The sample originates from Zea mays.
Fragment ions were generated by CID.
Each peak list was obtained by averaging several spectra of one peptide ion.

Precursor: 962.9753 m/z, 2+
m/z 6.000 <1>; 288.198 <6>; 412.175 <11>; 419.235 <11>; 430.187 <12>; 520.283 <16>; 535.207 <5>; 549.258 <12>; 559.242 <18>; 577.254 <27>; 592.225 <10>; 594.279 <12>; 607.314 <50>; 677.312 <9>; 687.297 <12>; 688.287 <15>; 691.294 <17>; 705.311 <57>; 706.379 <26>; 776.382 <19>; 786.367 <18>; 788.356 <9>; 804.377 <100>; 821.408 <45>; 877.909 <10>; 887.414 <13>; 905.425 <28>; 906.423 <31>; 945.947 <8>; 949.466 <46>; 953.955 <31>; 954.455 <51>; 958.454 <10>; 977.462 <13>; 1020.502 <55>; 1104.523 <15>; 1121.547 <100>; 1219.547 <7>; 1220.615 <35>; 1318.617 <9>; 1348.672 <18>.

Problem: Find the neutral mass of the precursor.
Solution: 1923.936 Da, found by subtracting 1.00728 from the m/z and multiplying the difference by 2.

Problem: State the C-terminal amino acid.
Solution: It is arginine (R).

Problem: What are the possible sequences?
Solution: IGDGSFQVTAQDVSTMLR (prob. 99%)

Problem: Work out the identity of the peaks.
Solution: 288.198 (y2); 412.175 (b5-18); 419.235 (y3); 430.187 (b5); 520.283 (y4); 549.258 (a6); 559.242 (b6-18); 577.254 (b6); 607.314 (y5); 677.312 (a7); 687.297 (b7-18); 688.287 (b7-17); 705.311 (b7); 706.379 (y6); 776.382 (a8); 786.367 (b8-18); 804.377 (b8); 821.408 (y7); 877.909 (y16^2+); 887.414 (b9-18); 905.425 (b9); 906.423 (y17^2+); 949.466 (y8); 953.955 (p-18^2+); 954.455 (p-17^2+); 958.454 (b10-18); 1020.502 (y9); 1104.523 (b11); 1121.547 (y10); 1219.547 (b12); 1220.615 (y11); 1318.617 (b13); 1348.672 (y12)

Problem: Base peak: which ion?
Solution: m/z 1121.547 is due to y10, that is, the last 10 residues (TAQDVSTMLR), charge 1+.

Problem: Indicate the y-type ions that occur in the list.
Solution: y2, y3, y4, y5, y6, y7, y8, y9, y10, y11, y12, y16 and y17.

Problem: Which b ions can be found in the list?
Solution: b5, b6, b7, b8, b9, b11, b12 and b13.